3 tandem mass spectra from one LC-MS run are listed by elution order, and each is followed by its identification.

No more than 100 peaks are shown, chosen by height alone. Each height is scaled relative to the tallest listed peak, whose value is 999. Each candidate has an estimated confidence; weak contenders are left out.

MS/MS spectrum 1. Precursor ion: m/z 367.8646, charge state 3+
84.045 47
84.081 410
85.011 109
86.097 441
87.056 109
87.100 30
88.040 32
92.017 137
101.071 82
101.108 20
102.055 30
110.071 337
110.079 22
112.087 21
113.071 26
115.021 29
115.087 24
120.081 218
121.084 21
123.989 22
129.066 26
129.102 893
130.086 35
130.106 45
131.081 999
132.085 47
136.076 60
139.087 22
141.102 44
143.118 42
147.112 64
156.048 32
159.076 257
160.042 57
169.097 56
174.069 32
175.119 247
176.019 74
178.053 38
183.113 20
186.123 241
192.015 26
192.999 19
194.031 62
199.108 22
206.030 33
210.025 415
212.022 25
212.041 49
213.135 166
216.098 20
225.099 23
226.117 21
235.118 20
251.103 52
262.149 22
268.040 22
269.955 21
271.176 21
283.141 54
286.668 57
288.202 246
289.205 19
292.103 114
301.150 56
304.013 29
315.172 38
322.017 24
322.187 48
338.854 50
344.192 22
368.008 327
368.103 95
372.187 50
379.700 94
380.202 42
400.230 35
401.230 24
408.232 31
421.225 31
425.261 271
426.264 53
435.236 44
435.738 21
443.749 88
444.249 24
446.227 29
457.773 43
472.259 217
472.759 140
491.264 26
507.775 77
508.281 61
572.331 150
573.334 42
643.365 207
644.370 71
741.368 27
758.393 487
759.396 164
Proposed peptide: SAGKDAFHLR (prob. 99%)
PTMs: none
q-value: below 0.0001
Precursor neutral mass: 1100.572 Da
Peak labels: 84.08 [imm K-NH3], 86.10 [imm L/I], 87.10 [imm L/I 13C], 88.04 [imm D], 101.07 [internal AG-CO], 101.11 [imm K], 110.07 [imm H], 112.09 [imm R-NH3], 120.08 [imm F], 121.08 [imm F 13C], 129.07 [internal AG], 131.08 [a2], 132.09 [a2 13C], 159.08 [b2], 175.12 [y1], 186.12 [internal GK], 213.14 [y3++], 216.10 [b3], 271.18 [y2-NH3], 286.67 [y4++], 288.20 [y2], 289.21 [y2 13C], 301.15 [internal GKD], 315.17 [y8+++], 322.19 [y5++], 338.85 [y9+++], 344.19 [b4], 372.19 [internal AGKD], 379.70 [y6++], 380.20 [y6++ 13C], 408.23 [y3-NH3], 425.26 [y3], 426.26 [y3 13C], 435.24 [y7-NH3++], 435.74 [y7-NH3++ 13C], 443.75 [y7++], 444.25 [y7++ 13C], 472.26 [y8++], 472.76 [y8++ 13C], 507.78 [y9++], 508.28 [y9++ 13C], 572.33 [y4], 573.33 [y4 13C], 643.37 [y5], 644.37 [y5 13C], 741.37 [y6-NH3], 758.39 [y6], 759.40 [y6 13C]

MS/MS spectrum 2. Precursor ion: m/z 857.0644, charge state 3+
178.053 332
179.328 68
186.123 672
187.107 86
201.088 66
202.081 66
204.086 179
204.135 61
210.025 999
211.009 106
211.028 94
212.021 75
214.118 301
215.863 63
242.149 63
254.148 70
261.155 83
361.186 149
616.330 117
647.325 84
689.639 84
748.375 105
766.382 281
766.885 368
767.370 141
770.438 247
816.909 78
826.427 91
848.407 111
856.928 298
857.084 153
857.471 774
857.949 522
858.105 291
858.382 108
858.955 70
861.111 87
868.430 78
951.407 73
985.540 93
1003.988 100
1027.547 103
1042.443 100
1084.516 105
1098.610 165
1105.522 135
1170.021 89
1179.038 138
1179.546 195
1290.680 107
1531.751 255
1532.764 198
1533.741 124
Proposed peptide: NVFSDDGTTTPDNTDLKTAQAMAR (prob. 90%)
PTMs: none
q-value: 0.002
Precursor neutral mass: 2568.171 Da
Peak labels: 186.12 [a2], 214.12 [b2], 361.19 [b3], 647.33 [y6], 748.38 [y7], 766.38 [y14++], 766.89 [y14++ 13C], 816.91 [y15++], 1003.99 [y19++], 1170.02 [y22-NH3++], 1531.75 [y14], 1532.76 [y14 13C]

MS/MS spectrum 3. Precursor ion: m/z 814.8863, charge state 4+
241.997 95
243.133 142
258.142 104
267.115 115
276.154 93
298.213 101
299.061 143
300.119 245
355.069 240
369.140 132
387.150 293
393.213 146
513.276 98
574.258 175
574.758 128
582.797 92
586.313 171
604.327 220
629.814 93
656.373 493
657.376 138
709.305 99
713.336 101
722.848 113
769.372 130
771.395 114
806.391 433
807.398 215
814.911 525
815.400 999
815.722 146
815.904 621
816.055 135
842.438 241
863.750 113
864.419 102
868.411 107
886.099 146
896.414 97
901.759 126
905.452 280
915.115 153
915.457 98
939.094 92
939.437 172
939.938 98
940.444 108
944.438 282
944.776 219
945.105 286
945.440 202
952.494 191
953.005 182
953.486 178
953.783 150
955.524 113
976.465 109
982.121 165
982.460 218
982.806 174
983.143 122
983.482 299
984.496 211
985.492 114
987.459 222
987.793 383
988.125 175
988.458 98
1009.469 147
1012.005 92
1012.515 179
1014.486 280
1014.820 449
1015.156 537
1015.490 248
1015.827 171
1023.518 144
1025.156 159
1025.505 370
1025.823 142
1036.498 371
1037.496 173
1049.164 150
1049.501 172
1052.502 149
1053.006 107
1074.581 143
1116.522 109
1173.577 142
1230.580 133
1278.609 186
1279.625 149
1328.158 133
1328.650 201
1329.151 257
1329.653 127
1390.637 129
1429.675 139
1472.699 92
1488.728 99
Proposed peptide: SQPSDSPVNLEHSQLTEENKMVSDTNLEK (prob. 90%)
PTMs: none
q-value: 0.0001
Precursor neutral mass: 3255.516 Da
Peak labels: 258.14 [y2-H2O], 276.15 [y2], 300.12 [internal PSD], 387.15 [internal PSDS], 582.80 [y10++], 586.31 [y5-H2O], 604.33 [y5], 806.39 [y7], 807.40 [y7 13C], 905.45 [y8], 982.12 [y26+++], 982.46 [y26+++ 13C], 983.48 [y17++], 1014.49 [y27+++], 1014.82 [y27+++ 13C], 1015.16 [y27+++ 13C2], 1015.49 [y27+++ 13C3], 1025.51 [b10], 1036.50 [y9], 1037.50 [y9 13C], 1116.52 [y19++], 1278.61 [y11], 1328.16 [y23++], 1328.65 [y23++ 13C], 1329.15 [y23++ 13C2], 1329.65 [y23++ 13C3], 1390.64 [y12-NH3], 1472.70 [y26++]

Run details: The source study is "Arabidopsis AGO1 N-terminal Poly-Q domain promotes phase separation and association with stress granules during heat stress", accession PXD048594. Sampled organism(s): Arabidopsis thaliana. Conditions of this sample: material: seedlings, GFP immunoprecipitate. Digestion enzyme: trypsin. Note that the instrument was Q Exactive Plus.